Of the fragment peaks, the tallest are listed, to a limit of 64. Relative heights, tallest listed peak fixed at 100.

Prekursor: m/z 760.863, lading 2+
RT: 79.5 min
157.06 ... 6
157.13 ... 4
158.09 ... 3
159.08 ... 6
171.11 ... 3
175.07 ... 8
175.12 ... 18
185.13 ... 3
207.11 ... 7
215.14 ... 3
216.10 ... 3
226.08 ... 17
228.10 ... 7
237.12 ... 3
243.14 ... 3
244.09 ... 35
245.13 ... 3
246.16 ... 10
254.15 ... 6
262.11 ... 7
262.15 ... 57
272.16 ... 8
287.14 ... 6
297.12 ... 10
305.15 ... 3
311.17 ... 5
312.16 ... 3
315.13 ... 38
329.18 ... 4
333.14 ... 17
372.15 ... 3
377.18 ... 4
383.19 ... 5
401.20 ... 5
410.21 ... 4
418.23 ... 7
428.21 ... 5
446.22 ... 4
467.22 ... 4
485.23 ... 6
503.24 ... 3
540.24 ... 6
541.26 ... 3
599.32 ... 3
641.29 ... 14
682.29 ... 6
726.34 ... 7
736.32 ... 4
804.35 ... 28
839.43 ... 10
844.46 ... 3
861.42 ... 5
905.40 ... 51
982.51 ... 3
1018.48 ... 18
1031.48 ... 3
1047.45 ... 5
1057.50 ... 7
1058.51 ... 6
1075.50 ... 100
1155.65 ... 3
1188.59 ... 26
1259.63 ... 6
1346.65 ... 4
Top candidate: SSSALGLTYTYDSR
Conf.: 99%
Intensity explained: 76%
Neutral mass: 1519.711 Da
Order taken from the database: none
Assignments:
| m/z | ion |
|---|---|
| 175.12 | y1+ |
| 262.15 | y2+ |
| 377.18 | y3+ |
| 540.24 | y4+ |
| 641.29 | y5+ |
| 804.35 | y6+ |
| 905.40 | y7+ |
| 1018.48 | y8+ |
| 1075.50 | y9+ |
| 1188.59 | y10+ |
| 1259.63 | y11+ |
| 1346.65 | y12+ |
| 175.07 | b2+ |
| 333.14 | b4+ |
| 446.22 | b5+ |
| 503.24 | b6+ |
| 158.09 | y1-NH3+ |
| 245.13 | y2-NH3+ |
| 1057.50 | y9-H2O+ |
| 157.06 | b2-H2O+ |
| 244.09 | b3-H2O+ |
| 315.13 | b4-H2O+ |
| 428.21 | b5-H2O+ |
| 485.23 | b6-H2O+ |
| 305.15 | a4+ |
| 418.23 | a5+ |
| 157.13 | internal AL-CO |
| 159.08 | internal SA |
| 171.11 | internal LG |
| 185.13 | internal AL |
| 215.14 | internal LT |
| 254.15 | internal SAL-H2O |
| 272.16 | internal SAL |
| 329.18 | internal SALG |

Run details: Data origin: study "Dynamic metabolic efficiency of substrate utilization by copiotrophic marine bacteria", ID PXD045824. The study covers Alteromonas macleodii and Ruegeria pomeroyi DSS-3. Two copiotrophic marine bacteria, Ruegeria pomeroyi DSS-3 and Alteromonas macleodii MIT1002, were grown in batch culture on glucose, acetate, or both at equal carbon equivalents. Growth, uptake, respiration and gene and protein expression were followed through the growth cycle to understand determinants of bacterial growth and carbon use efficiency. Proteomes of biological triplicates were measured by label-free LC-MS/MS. The sample: strain: DSS-3; material: cells; medium: acetate. Proteins were cut into peptides with trypsin. Spectra were acquired on Orbitrap Fusion.